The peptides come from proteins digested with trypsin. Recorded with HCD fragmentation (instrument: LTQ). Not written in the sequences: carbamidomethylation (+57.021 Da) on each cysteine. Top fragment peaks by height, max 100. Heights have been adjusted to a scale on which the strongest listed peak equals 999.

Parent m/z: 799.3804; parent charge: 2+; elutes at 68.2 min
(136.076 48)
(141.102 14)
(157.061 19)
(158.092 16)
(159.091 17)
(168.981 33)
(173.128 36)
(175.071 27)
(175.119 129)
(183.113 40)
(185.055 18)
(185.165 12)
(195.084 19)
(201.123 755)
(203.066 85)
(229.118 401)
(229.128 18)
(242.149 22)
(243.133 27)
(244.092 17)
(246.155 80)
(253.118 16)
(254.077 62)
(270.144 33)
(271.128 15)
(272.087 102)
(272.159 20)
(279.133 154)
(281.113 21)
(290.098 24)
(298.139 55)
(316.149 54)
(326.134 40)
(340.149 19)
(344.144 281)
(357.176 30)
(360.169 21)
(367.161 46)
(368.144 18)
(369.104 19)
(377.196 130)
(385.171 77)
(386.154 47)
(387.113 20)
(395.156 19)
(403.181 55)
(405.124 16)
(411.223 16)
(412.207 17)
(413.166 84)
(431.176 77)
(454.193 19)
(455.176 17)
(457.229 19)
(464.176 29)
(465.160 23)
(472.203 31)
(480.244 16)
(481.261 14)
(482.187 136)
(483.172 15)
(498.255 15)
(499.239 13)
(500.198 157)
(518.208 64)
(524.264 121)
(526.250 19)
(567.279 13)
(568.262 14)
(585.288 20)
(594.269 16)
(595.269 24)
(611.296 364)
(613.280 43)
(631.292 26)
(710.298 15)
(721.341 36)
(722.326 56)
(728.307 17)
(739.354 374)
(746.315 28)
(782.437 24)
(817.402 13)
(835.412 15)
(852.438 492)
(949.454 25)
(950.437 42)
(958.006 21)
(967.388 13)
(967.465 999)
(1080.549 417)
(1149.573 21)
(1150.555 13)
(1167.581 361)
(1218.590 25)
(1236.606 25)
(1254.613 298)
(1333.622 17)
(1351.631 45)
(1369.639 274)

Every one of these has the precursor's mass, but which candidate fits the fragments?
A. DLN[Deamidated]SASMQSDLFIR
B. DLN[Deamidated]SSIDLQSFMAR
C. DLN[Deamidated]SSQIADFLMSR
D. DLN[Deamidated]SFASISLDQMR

Answer: B (DLN[Deamidated]SSIDLQSFMAR).

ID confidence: 0.99
Annotation:
mz,ion
157.061,int(SS-H2O)
158.092,y1-NH3
175.071,int(SS)
175.119,y1
185.055,int(N[Deamidated]S-H2O)
201.123,a2
203.066,int(N[Deamidated]S)
229.118,b2
229.128,y2-NH3
242.149,int(LQ)
246.155,y2
272.087,int(N[Deamidated]SS-H2O)
290.098,int(N[Deamidated]SS)
316.149,a3
326.134,b3-H2O
344.144,b3
357.176,int(DLQ)
360.169,y3-NH3
377.196,y3
403.181,a4
413.166,b4-H2O
431.176,b4
500.198,b5-H2O
518.208,b5
524.264,y4
594.269,y5-NH3
611.296,y5
613.280,b6-H2O
631.292,b6
721.341,y6-H2O
722.326,y6-NH3
728.307,b7-H2O
739.354,y6
746.315,b7
835.412,y7-NH3
852.438,y7
949.454,y8-H2O
950.437,y8-NH3
967.465,y8
1080.549,y9
1149.573,y10-H2O
1150.555,y10-NH3
1167.581,y10
1236.606,y11-H2O
1254.613,y11
1351.631,y12-H2O
1369.639,y12